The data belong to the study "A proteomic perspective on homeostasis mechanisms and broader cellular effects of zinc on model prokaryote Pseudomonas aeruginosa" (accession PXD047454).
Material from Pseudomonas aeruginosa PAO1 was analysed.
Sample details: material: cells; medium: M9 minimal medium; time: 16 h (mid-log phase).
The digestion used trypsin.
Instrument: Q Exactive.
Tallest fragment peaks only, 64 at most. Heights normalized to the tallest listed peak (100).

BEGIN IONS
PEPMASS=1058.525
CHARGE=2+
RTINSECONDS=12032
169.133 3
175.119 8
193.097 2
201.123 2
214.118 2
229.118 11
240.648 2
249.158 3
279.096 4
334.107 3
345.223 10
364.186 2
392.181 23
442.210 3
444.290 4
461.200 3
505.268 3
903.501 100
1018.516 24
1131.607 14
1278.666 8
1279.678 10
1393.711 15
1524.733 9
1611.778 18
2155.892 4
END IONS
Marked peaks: 175.12: y1, 201.12: a2, 229.12: b2, 279.10: int(DY), 334.11: int(SMD), 345.22: y3, 364.19: a3, 392.18: b3, 444.29: y4, 505.27: b4, 903.50: y8, 1018.52: y9, 1131.61: y10, 1278.67: y11, 1279.68: y11 iso1, 1393.71: y12, 1524.73: y13, 1611.78: y14
Peptide call: LDYLSMDFLDPQAYVGLR
Confidence: 0.99
Also possible: n/a
Elemental formula: C97H146N22O29S
Calculated mass: 2115.0347 Da
Matched intensity: 92%
Bond coverage: 12 of 17
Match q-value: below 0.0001
Protein match: Glucose-6-phosphate 1-dehydrogenase (zwf, O68282)
Protein positions: 86-103
Protein's organism: Pseudomonas aeruginosa
Precursor neutral mass: 2115.035 Da